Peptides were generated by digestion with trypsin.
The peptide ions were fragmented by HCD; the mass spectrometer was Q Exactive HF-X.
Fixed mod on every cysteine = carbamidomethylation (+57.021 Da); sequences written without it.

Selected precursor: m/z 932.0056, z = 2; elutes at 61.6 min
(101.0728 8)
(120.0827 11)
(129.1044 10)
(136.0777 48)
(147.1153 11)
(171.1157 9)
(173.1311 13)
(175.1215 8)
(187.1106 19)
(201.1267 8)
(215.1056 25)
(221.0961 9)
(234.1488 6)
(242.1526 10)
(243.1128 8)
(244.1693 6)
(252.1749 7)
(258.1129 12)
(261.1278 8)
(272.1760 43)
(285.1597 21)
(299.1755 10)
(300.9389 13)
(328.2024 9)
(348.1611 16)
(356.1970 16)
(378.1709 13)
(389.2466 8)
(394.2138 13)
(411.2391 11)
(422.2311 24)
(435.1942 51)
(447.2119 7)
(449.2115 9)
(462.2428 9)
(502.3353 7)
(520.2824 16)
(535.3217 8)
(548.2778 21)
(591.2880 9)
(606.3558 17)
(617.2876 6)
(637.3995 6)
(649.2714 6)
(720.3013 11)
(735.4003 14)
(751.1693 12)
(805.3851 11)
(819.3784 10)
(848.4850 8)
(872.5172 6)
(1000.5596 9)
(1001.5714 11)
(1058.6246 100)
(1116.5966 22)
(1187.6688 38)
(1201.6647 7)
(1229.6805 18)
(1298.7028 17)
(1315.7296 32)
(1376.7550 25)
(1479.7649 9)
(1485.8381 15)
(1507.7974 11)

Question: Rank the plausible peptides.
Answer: DVYGLQEPLLEAISTSK
Estimated probability: 0.99
Other possibilities: none

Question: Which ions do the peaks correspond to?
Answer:
  1058.6246 y10
  435.1942 b4
  136.0777 imm(Y)
  1187.6688 y11
  1315.7296 y12
  215.1056 b2
  422.2311 y4
  548.2778 b5
  187.1106 a2
  606.3558 y6
  1298.7028 y12-NH3
  520.2824 a5
  1485.8381 y14
  735.4003 y7
  378.1709 b3
  173.1311 int IS-CO
  258.1129 int QE
  147.1153 y1
  805.3851 b7
  299.1755 int GLQ
  242.1526 int LQ
  129.1044 y1-H2O
  171.1157 int GL
  462.2428 int YGLQ
  221.0961 int YG
  848.4850 y8
  535.3217 y5
  101.0728 imm(Q)
  201.1267 int IS
  234.1488 y2
  637.3995 int PLLEAI

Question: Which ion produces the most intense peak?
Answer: m/z 1058.6246 is due to y10, that is, the last 10 residues (PLLEAISTSK), charge 1+.

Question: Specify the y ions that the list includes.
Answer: y1, y2, y4, y5, y6, y7, y8, y10, y11, y12 and y14.